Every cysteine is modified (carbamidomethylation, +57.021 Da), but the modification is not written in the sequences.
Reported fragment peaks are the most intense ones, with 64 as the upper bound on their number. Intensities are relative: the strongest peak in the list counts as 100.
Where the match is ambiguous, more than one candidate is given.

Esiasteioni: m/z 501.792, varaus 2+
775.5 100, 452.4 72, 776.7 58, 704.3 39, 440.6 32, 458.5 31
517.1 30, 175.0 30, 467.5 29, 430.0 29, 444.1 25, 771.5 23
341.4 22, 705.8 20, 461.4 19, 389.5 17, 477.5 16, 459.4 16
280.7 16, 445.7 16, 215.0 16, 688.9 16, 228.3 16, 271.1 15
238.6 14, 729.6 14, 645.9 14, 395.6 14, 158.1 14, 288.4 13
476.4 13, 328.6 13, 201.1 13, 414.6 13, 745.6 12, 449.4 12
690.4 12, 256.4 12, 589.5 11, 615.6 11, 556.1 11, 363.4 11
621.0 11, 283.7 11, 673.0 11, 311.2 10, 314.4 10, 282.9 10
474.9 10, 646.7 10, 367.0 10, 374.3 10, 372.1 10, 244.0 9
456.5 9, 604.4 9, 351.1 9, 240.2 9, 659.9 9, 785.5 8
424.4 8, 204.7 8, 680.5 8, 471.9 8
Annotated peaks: 288.4 is y2+ +VK[Acetyl], 458.5 is y3+ +K[Acetyl], 589.5 is y4+ +M, 775.5 is y6+ +SV, 452.4 is y7++ +Q, 228.3 is b2+ +VQ, 440.6 is y3-H2O+, 776.7 is y6+ iso1
Call: VQSVMK[Acetyl]VK[Acetyl] (98%)
Modifications: acetylation on K6 and acetylation on K8; Chemical formula: C44H79N11O13S; Intensity explained: 29%

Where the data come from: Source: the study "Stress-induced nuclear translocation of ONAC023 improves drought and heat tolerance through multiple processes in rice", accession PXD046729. The sample was obtained from Oryza sativa. The sample: strain: Zhonghua 11 (japonica); material: seedlings; extract: anti-FLAG immunoprecipitation, in-gel trypsin digest. Instrument for these spectra: LTQ Orbitrap Velos. Expect fragment mass errors of up to 0.5 m/z.